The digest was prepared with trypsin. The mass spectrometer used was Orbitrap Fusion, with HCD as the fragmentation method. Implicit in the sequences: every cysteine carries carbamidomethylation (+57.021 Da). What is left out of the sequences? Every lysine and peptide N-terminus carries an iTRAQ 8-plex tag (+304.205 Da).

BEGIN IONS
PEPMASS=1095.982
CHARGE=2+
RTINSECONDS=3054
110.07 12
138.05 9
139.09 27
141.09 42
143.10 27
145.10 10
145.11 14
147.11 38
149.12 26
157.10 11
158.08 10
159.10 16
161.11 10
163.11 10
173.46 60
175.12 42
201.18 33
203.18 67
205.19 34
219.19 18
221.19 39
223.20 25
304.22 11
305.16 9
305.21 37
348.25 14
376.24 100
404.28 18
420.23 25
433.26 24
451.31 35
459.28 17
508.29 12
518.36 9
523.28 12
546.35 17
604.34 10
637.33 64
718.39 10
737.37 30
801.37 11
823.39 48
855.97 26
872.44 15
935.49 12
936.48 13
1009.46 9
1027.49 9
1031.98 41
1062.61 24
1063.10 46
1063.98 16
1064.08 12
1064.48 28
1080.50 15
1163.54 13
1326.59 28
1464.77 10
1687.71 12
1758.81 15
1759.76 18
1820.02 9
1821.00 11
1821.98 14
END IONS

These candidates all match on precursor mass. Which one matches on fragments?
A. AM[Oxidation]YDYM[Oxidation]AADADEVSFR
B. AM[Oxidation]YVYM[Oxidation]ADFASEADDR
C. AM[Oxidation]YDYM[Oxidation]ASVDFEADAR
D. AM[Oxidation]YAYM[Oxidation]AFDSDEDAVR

Candidate A, AM[Oxidation]YDYM[Oxidation]AADADEVSFR. b and y ions that find a matching peak: 9 for A, 3 for B, 7 for C and 3 for D.

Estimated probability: 0.99
Annotation:
y1 +R: 175.12
y4 +VSF: 508.29
y5 +E: 637.33
y7 +AD: 823.39
y9 +AD: 1009.46
y10 +A: 1080.50
b1 +A: 376.24
b2 +M[Oxidation]: 523.28
b4 +YD: 801.37
y2-NH3: 305.16
y11-CH4SO: 1163.54
y12-CH4SO: 1326.59
b4-CH4SO: 737.37
a1: 348.25
precursor-CH4SO^2: 1063.98
precursor-CH4SO^2 13C: 1064.48